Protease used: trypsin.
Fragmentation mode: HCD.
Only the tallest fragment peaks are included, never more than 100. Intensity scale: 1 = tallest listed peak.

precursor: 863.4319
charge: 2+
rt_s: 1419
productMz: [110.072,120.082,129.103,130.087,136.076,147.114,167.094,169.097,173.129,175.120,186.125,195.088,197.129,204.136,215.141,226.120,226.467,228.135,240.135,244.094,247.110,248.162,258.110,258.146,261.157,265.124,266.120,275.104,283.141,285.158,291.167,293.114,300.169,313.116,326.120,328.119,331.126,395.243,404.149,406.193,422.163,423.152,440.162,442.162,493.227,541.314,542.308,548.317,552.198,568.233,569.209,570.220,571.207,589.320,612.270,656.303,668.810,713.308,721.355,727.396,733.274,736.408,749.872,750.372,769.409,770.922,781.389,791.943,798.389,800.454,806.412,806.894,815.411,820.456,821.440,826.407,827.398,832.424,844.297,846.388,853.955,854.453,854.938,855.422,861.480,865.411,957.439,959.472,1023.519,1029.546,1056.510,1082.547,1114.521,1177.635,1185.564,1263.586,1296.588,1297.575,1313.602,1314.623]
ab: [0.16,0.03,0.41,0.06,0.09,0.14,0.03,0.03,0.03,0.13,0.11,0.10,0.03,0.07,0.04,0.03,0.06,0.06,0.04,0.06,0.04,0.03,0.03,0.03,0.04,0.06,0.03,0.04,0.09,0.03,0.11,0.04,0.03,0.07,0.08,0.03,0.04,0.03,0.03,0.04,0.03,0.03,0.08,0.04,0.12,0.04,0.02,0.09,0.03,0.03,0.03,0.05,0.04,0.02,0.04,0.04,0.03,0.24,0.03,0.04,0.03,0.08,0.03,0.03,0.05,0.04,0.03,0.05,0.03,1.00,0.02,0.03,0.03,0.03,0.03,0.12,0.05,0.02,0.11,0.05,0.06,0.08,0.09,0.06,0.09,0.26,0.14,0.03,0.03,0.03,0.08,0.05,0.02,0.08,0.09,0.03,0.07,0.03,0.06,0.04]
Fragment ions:
y1 147.114
y2 204.136
y3 291.167
y4 406.193
y5 493.227
y6 656.303
y7 713.308
y8 826.407
y9 957.439
y10 1056.510
y11 1185.564
y12 1313.602
y13^2+ 721.355
y14^2+ 749.872
y15^2+ 806.894
b2 228.135
b3 285.158
b5 541.314
b7 769.409
y1-H2O 129.103
y1-NH3 130.087
y2-H2O 186.125
y12-NH3 1296.588
y15-NH3^2+ 798.389
b4-H2O 395.243
internal NGK 300.169
internal GYSD 423.152
imm(Y) 136.076
y14^2+ isotope 750.372
Putative peptide: INGKQEVMIGYSDSGK, 0.90
Theoretical neutral mass: 1724.8403 Da
Mass error: +5.2 ppm
Share of listed intensity explained: 35%
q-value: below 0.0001
Neutral mass: 1724.849 Da